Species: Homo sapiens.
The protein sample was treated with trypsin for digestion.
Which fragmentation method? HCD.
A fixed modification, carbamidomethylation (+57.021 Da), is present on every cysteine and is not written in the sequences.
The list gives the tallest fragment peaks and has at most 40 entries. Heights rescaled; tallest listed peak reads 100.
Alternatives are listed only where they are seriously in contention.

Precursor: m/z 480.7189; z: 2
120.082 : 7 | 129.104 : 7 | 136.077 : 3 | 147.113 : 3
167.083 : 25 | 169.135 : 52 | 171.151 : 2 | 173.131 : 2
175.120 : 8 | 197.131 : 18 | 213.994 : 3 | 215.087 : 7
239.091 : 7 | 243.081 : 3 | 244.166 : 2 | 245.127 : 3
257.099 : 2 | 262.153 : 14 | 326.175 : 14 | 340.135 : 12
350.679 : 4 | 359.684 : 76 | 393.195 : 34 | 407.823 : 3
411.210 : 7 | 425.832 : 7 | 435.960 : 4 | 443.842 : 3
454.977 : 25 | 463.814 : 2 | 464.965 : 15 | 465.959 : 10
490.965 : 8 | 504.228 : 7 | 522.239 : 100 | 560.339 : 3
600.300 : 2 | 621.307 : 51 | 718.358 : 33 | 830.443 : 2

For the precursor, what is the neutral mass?
959.423 Da, i.e. (m/z − 1.00728) × 2.

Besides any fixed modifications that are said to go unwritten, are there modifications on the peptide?
Yes. Modification entry: cyclisation to pyroglutamate on the N-terminus.

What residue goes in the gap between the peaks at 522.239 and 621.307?
Delta = 99.068; match: valine (V) (residue mass 99.068).

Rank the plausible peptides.
#1 (-17.03)-QMPVEMSR | firm, 99%

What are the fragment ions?
y(1) (175.120), y(2) (262.153), y(3) (393.195), y(4) (522.239), y(5) (621.307), y(6) (718.358), y(6)^2 (359.684), b(2) (243.081), b(3) (340.135), y(2)-NH3 (245.127), y(4)-H2O (504.228), y(6)-H2O^2 (350.679), a(2) (215.087), internal-PV-CO (169.135), internal-PV (197.131), internal-PVE (326.175)

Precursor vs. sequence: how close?
The deviation from the calculated m/z of 480.7175 is +2.9 ppm.

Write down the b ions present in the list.
b2 and b3.

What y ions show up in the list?
y1, y2, y3, y4, y5 and y6.

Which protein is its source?
Platelet endothelial cell adhesion molecule (PECAM1, P16284), residues 632 to 639.